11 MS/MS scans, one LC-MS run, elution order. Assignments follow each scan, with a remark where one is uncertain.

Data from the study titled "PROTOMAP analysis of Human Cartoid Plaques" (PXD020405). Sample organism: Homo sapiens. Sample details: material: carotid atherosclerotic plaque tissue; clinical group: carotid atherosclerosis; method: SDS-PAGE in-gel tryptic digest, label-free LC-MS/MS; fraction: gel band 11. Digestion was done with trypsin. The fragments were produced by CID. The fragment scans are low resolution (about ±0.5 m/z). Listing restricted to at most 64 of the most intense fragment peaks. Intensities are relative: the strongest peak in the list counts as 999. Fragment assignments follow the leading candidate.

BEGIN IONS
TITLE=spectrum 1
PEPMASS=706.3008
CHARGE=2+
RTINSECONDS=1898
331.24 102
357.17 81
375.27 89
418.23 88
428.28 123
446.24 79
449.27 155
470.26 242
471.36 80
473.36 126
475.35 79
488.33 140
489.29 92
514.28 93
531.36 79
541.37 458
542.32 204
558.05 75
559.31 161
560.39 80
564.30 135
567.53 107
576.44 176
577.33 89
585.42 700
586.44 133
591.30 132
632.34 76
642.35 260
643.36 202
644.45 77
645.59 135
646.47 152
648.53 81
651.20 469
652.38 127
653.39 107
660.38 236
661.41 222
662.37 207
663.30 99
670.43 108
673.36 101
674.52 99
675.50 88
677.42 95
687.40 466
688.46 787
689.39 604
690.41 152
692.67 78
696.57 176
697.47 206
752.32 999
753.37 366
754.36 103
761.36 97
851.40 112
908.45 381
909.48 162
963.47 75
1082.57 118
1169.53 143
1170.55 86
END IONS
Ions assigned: 449.27 -> y_3 +NC[Carbamidomethyl]R | 564.30 -> y_4 +D | 651.20 -> y_5 +S | 752.32 -> y_6 +T | 851.40 -> y_7 +V | 908.45 -> y_8 +G | 1082.57 -> y_9 +C[Propionamide] | 1169.53 -> y_10 +S | 585.42 -> y_10++ | 660.38 -> b_6 | 761.36 -> b_7 +T | 963.47 -> b_9 +SD | 642.35 -> b_6-H2O | 632.34 -> a_6 | 697.47 -> p-H2O++ | 652.38 -> y_5 M+1 | 753.37 -> y_6 M+1 | 909.48 -> y_8 M+1 | 1170.55 -> y_10 M+1
Peptide: LESC[Propionamide]GVTSDNC[Carbamidomethyl]R
ID confidence: probable
Other contenders: none found

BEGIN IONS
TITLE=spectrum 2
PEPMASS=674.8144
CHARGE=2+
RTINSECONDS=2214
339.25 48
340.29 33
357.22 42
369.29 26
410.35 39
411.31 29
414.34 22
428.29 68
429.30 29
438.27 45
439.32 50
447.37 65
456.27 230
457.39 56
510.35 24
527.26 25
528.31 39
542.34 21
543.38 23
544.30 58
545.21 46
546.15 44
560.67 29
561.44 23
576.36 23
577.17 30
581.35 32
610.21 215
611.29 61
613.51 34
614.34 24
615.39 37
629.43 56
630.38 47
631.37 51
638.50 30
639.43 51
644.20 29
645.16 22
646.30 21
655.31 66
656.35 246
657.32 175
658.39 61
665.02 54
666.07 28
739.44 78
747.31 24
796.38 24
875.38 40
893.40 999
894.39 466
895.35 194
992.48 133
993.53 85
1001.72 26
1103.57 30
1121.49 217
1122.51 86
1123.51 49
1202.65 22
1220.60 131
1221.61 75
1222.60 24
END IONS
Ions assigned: 610.21 -> y_4 | 796.38 -> y_6 +GE | 893.40 -> y_7 +P | 992.48 -> y_8 +V | 1121.49 -> y_9 +E | 1220.60 -> y_10 +V | 357.22 -> b_3 +KVE | 456.27 -> b_4 +V | 739.44 -> b_7 +PGE | 875.38 -> y_7-H2O | 1103.57 -> y_9-H2O | 339.25 -> b_3-H2O | 438.27 -> b_4-H2O | 439.32 -> b_4-NH3 | 428.29 -> a_4 | 457.39 -> b_4 M+1 | 611.29 -> y_4 M+1 | 894.39 -> y_7 M+1 | 993.53 -> y_8 M+1 | 1122.51 -> y_9 M+1 | 1221.61 -> y_10 M+1
Peptide: KVEVPGEC[Propionamide]C[Carbamidomethyl]EK
ID confidence: likely
Other contenders: none found

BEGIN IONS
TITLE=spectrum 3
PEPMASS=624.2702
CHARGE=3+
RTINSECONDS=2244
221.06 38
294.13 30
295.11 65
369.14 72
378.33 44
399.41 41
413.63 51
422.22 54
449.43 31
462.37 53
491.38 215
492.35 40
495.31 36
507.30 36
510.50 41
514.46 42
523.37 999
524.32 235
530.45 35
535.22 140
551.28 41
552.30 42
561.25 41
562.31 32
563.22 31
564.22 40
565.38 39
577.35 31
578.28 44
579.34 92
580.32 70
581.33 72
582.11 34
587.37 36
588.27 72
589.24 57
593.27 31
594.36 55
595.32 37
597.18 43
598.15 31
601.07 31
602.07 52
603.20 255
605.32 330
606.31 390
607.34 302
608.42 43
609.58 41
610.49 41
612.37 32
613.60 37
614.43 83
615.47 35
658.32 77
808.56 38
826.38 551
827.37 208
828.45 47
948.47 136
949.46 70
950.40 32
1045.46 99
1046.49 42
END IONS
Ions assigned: 948.47 -> y_7 | 1045.46 -> y_8 +P | 523.37 -> y_8++ | 491.38 -> y_13+++ | 658.32 -> b_6 | 826.38 -> b_8 +PA | 462.37 -> b_9++ +P | 827.37 -> b_8 M+1 | 949.46 -> y_7 M+1 | 1046.49 -> y_8 M+1
Peptide: ERDEAGPAPPC[Propionamide]M[Oxidation]MHSR
ID confidence: possible
Other contenders: ERDEAGPAPPC[Propionamide]MM[Oxidation]HSR, unlikely

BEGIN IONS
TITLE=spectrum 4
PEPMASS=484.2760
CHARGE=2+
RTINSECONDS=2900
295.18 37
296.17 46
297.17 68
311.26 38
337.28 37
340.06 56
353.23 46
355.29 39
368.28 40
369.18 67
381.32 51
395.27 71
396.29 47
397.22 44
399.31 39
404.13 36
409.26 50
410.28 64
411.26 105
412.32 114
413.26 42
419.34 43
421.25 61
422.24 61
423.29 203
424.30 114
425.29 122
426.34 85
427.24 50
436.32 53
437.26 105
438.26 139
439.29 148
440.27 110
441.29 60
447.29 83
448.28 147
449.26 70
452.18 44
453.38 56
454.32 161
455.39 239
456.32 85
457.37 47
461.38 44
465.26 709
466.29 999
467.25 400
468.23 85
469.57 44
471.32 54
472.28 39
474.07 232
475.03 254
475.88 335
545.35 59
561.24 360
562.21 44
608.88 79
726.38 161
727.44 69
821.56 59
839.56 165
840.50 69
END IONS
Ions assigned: 423.29 -> y_3 +YLK | 726.38 -> y_6 +TSD | 839.56 -> y_7 +L | 545.35 -> b_5 | 412.32 -> b_4-H2O | 411.26 -> b_7++ or y_7-H2O++ | 727.44 -> y_6 M+1 | 840.50 -> y_7 M+1
Peptide: KLTSDYLK
ID confidence: probable
Other contenders: none found

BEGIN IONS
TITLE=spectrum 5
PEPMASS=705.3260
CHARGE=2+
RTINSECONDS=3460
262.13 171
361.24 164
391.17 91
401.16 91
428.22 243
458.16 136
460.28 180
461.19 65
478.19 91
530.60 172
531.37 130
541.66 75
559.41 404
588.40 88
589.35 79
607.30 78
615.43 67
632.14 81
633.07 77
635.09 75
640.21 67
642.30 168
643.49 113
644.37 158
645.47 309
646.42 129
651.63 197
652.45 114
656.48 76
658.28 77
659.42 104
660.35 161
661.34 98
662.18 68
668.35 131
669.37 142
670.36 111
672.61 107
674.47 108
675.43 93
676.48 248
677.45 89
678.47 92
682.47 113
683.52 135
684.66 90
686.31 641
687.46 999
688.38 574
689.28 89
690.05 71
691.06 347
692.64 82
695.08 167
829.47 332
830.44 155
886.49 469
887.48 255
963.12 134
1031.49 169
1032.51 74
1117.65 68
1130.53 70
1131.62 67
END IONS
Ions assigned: 262.13 -> y_2 +SR | 361.24 -> y_3 +V | 460.28 -> y_4 +V | 588.40 -> y_5 +Q | 645.47 -> y_6 +G | 829.47 -> y_8 +PS | 886.49 -> y_9 +G | 1117.65 -> y_11 +GC[Propionamide] | 559.41 -> y_11++ | 660.35 -> b_6-H2O | 1031.49 -> b_10-H2O | 1130.53 -> b_11-H2O | 461.19 -> y_4 M+1 | 646.42 -> y_6 M+1 | 830.44 -> y_8 M+1 | 887.48 -> y_9 M+1
Peptide: EYGC[Propionamide]GPSGQVVSR
ID confidence: probable
Other contenders: none found

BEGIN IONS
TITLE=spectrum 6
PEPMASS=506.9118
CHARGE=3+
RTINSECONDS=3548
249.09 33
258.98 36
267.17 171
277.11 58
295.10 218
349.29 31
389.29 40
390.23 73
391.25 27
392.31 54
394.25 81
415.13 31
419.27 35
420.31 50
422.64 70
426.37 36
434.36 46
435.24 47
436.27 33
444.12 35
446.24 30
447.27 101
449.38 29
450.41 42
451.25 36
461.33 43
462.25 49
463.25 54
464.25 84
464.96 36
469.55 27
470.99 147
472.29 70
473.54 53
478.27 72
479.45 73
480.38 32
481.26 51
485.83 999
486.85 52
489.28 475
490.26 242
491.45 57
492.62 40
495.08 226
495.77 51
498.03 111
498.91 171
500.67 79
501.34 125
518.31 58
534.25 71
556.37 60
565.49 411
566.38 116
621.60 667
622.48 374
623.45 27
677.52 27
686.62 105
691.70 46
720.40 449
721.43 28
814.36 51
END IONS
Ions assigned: 389.29 -> y_3 +ITR | 518.31 -> y_4 +E | 565.49 -> y_10++ | 621.60 -> y_11++ +L | 686.62 -> y_12++ +E | 277.11 -> b_2 +M[Oxidation]E | 390.23 -> b_3 +L | 249.09 -> a_2 | 391.25 -> b_3 M+1
Peptide: M[Oxidation]ELERPGGN[Deamidated]EITR
ID confidence: probable
Other contenders: none found

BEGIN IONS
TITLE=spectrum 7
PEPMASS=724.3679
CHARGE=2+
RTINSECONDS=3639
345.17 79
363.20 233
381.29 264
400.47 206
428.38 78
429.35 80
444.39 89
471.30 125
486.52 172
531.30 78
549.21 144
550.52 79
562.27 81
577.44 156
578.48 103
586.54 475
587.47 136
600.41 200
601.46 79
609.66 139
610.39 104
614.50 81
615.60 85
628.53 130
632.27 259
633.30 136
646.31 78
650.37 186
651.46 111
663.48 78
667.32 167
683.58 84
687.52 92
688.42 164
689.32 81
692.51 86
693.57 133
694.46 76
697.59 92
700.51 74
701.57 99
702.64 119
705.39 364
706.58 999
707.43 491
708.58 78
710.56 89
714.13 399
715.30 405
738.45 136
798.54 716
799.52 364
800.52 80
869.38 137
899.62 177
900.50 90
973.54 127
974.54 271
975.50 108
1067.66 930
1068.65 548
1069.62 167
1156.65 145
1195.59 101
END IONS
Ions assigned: 600.41 -> y_5 | 701.57 -> y_6 +T | 798.54 -> y_7 +P | 899.62 -> y_8 +T | 1067.66 -> y_10 +PA | 1195.59 -> y_11 +Q | 381.29 -> b_3 +[Formyl]-HSQ | 549.21 -> b_5 +PA | 650.37 -> b_6 +T | 363.20 -> b_3-H2O | 531.30 -> b_5-H2O | 632.27 -> b_6-H2O | 715.30 -> p-H2O++ | 601.46 -> y_5 M+1 | 799.52 -> y_7 M+1 | 900.50 -> y_8 M+1 | 1068.65 -> y_10 M+1
Peptide: [Formyl]-HSQPATPTPLQSR
ID confidence: likely
Other contenders: none found

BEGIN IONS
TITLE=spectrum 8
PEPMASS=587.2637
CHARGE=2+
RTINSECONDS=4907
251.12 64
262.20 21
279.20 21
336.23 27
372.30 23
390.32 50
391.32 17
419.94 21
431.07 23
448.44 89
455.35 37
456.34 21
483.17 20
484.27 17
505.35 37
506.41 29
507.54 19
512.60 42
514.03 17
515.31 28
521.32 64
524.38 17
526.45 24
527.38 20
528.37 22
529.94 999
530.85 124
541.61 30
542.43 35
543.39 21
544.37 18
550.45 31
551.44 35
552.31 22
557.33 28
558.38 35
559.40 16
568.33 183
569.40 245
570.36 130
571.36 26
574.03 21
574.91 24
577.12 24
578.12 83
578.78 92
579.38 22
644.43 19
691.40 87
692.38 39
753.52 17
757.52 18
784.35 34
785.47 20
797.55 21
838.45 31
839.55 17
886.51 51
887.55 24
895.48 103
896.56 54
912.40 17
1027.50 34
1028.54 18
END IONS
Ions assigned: 390.32 -> y_3 +KDK | 505.35 -> y_4 +D | 691.40 -> y_5 +W | 838.45 -> y_6 +F | 895.48 -> y_7 +G | 448.44 -> y_7++ | 529.94 -> y_8++ +Y | 279.20 -> b_2 +N[Deamidated]Y | 336.23 -> b_3 +G | 483.17 -> b_4 +F | 784.35 -> b_6 +WD | 912.40 -> b_7 +K | 1027.50 -> b_8 +D | 372.30 -> y_3-H2O | 251.12 -> a_2 | 578.12 -> p-H2O++ | 391.32 -> y_3 M+1 | 692.38 -> y_5 M+1 | 785.47 -> b_6 M+1 | 839.55 -> y_6 M+1 | 896.56 -> y_7 M+1 | 1028.54 -> b_8 M+1
Peptide: N[Deamidated]YGFWDKDK
ID confidence: confident
Other contenders: none found

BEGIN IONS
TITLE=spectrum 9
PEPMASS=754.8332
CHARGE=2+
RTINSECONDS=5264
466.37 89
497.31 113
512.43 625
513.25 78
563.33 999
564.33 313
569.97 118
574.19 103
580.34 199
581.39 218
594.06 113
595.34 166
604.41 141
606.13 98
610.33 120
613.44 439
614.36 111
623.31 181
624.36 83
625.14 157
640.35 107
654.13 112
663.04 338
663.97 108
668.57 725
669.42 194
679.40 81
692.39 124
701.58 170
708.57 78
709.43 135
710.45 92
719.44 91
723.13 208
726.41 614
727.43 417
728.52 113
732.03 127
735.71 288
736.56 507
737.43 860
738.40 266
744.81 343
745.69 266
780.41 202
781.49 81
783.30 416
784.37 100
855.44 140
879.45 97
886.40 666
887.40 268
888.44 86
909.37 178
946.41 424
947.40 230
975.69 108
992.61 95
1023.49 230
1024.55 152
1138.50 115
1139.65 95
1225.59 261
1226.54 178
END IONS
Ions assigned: 466.37 -> y_4 | 563.33 -> y_5 +P | 726.41 -> y_6 +Y | 886.40 -> y_7 +C[Carbamidomethyl] | 1023.49 -> y_8 +H | 512.43 -> y_8++ | 1138.50 -> y_9 +D | 569.97 -> y_9++ | 1225.59 -> y_10 +S | 613.44 -> y_10++ | 663.04 -> y_11++ +V | 623.31 -> b_6 | 783.30 -> b_7 +C[Carbamidomethyl] | 946.41 -> b_8 +Y | 708.57 -> y_6-H2O | 564.33 -> y_5 M+1 | 624.36 -> b_6 M+1 | 784.37 -> b_7 M+1 | 887.40 -> y_7 M+1 | 947.40 -> b_8 M+1 | 1024.55 -> y_8 M+1 | 1139.65 -> y_9 M+1 | 1226.54 -> y_10 M+1
Peptide: [Formyl]-GVVSDHC[Carbamidomethyl]YPFSGR
ID confidence: probable
Other contenders: none found

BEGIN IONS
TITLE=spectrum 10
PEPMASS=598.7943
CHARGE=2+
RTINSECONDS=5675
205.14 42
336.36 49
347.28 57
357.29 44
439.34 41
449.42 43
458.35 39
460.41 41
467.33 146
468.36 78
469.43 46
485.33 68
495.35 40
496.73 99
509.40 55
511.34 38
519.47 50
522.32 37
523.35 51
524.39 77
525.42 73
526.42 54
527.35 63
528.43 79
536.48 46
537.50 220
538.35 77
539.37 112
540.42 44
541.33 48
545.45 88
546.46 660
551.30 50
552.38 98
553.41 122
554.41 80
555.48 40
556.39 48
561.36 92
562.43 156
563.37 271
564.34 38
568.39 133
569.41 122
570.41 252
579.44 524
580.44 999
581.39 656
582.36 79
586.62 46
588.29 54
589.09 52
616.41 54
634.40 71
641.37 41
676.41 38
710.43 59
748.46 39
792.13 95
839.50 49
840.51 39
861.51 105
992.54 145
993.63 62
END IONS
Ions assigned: 205.14 -> y_2 +VS | 336.36 -> y_3 +M | 449.42 -> y_4 +L | 563.37 -> y_5 +N | 676.41 -> y_6 +I | 634.40 -> b_7 | 748.46 -> b_8 +N | 861.51 -> b_9 +L | 992.54 -> b_10 +M | 545.45 -> y_5-H2O | 616.41 -> b_7-H2O | 564.34 -> y_5 M+1 | 993.63 -> b_10 M+1
Peptide: SASSSTINLMVS
ID confidence: probable
Other contenders: none found

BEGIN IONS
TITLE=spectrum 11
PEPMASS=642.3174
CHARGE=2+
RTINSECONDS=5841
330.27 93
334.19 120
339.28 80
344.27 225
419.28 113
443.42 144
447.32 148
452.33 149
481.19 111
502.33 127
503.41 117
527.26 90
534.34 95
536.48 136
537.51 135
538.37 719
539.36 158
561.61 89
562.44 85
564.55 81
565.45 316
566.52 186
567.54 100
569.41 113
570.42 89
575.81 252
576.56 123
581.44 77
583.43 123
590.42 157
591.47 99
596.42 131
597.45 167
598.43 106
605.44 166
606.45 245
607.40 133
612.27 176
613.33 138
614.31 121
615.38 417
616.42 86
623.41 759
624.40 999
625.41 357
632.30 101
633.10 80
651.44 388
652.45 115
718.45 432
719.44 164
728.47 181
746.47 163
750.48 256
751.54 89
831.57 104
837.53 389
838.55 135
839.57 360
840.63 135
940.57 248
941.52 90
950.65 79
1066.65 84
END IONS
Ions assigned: 344.27 -> y_3 +PID | 481.19 -> y_4 +H | 538.37 -> y_5 +G | 651.44 -> y_6 +I | 750.48 -> y_7 +V | 837.53 -> y_8 +S | 950.65 -> y_9 +L | 334.19 -> b_3 +MSD | 447.32 -> b_4 +L | 534.34 -> b_5 +S | 746.47 -> b_7 +VI | 940.57 -> b_9 +GH | 615.38 -> b_6-H2O | 728.47 -> b_7-H2O | 419.28 -> a_4 or y_8++ | 539.36 -> y_5 M+1 | 616.42 -> b_6-H2O M+1 | 652.45 -> y_6 M+1 | 751.54 -> y_7 M+1 | 838.55 -> y_8 M+1 | 941.52 -> b_9 M+1
Peptide: MSDLSVIGHPID
ID confidence: confident
Other contenders: none found